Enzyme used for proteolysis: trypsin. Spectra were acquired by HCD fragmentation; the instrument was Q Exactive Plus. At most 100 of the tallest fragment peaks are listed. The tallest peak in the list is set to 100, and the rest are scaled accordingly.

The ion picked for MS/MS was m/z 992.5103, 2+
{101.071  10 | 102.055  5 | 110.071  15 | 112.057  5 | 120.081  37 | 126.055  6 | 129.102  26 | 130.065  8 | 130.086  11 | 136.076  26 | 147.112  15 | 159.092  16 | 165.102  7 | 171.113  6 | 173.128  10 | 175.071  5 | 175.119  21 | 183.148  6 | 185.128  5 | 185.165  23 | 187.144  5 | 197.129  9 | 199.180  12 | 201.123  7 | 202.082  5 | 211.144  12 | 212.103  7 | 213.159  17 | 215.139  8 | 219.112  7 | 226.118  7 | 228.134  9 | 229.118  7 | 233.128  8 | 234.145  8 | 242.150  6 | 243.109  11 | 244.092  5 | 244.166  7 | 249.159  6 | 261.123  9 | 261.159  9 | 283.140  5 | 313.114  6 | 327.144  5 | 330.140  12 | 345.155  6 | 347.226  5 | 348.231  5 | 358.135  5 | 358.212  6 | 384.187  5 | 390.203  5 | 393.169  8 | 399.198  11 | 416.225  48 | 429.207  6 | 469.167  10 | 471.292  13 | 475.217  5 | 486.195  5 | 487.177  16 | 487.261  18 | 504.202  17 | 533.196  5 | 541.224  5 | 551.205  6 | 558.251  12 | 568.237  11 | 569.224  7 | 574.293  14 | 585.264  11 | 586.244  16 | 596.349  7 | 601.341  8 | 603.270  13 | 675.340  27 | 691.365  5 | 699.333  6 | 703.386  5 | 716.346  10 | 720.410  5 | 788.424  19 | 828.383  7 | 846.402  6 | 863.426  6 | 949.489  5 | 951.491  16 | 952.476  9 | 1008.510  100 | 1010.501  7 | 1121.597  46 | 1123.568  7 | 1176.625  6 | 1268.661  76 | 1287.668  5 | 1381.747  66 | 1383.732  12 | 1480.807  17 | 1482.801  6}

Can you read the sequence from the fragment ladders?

Since the precursor at m/z 992.5103 has charge 2+, its neutral mass is 1983.006 Da.

Take water plus a proton (19.018) as the start and read the y series from the C-terminus:
y1 175.119: +156.101 = R
y 416.225: +241.106 = a stretch that the mass alone does not identify
y 487.261: +71.036 = A
y 574.293: +87.032 = S
y 675.340: +101.047 = T
y 788.424: +113.084 = L/I
y 951.491: +163.067 = Y
y 1008.510: +57.019 = G
y 1121.597: +113.087 = L/I
y 1268.661: +147.064 = F
y 1381.747: +113.086 = L/I
y 1480.807: +99.060 = V
Difference between MH+ and the last y ion: 503.21 = a stretch that the mass alone does not identify

From a start of one proton (1.007), the b ions read from the N-terminal end:
b2 175.071: +174.064 = perhaps S + S
b 504.202: +329.131 = a stretch that the mass alone does not identify
b 603.270: +99.068 = V
b 863.426: +260.156 = a mass that would fit F + L/I

That gives {174.064}{329.131}VLFLGYLTSA{241.106}R; these steps do not settle the rest. Leu and Ile weigh the same, so both are written L.

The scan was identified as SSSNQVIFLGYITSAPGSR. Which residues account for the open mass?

- SS: calculated 174.064, observed 174.064
- SNQ: calculated 329.134, observed 329.131
- PGS: calculated 241.106, observed 241.106
Total: 1983.006 Da calculated, 1983.006 Da from the precursor.

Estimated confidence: 99%
Interpreted peaks:
ion	m/z
Q immonium	101.071
F immonium	120.081
Y immonium	136.076
internal LG	171.113
b2+	175.071
y1+	175.119
internal VI-CO	185.165
internal IT-CO	187.144
internal IT-H2O	197.129
internal SN	202.082
internal VI	213.159
internal IT	215.139
internal APG	226.118
internal QV	228.134
internal NQ	243.109
b3-H2O+	244.092
internal IF	261.159
internal SNQ	330.140
b4-H2O+	358.135
y4-NH3+	399.198
y4+	416.225
internal SNQV	429.207
b5-H2O+	486.195
b5-NH3+	487.177
y5+	487.261
b5+	504.202
y6+	574.293
b6-H2O+	585.264
b6-NH3+	586.244
b6+	603.270
y7+	675.340
b7-NH3+	699.333
y8+	788.424
b8-NH3+	846.402
b8+	863.426
y9+	951.491
y10+	1008.510
y11+	1121.597
y12+	1268.661
y13+	1381.747
y14+	1480.807